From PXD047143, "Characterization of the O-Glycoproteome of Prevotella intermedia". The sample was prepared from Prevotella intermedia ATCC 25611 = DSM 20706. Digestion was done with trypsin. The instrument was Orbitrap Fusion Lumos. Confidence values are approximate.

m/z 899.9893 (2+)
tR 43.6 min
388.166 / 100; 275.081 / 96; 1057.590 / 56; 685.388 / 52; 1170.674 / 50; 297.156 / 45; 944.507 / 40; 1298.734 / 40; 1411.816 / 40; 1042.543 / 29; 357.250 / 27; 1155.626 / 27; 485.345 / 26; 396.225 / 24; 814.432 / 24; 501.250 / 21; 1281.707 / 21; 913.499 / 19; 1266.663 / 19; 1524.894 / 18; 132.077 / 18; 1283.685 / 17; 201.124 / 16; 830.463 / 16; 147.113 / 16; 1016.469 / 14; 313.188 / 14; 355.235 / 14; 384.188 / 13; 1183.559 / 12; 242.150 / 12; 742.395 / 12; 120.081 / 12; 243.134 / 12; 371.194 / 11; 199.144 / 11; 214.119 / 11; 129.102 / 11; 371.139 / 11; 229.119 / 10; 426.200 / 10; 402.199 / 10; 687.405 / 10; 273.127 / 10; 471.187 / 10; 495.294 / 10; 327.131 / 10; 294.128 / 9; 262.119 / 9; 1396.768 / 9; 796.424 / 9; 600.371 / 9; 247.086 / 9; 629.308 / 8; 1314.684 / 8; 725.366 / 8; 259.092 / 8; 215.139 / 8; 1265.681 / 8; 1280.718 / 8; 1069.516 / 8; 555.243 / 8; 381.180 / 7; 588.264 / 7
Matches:
1. NC(+57.02)LLQLLNE(+14.02)SDKPIK - highly likely, 90%
Calculated mass: 1797.9659 Da | Mass error: -1.0 ppm | Cleavages seen: 12 of 14 | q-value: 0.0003 | Order taken from the database: N1-C2, P13-I14
Annotation:
388.166,b(3)
275.081,b(2)
1057.590,y(9)
1170.674,y(10)
944.507,y(8)
1298.734,y(11)
1411.816,y(12)
357.250,y(3)
485.345,y(4)
501.250,b(4)
1281.707,y(11)-NH3
1524.894,y(13)
830.463,y(7)
147.113,y(1)
355.235,int LLQ
242.150,int LQ
742.395,b(6)
371.194,int LNE(+14.02)
129.102,y(1)-H2O
371.139,b(3)-NH3
687.405,y(6)
600.371,y(5)
247.086,a(2)
629.308,b(5)
725.366,b(6)-NH3
1280.718,y(11)-H2O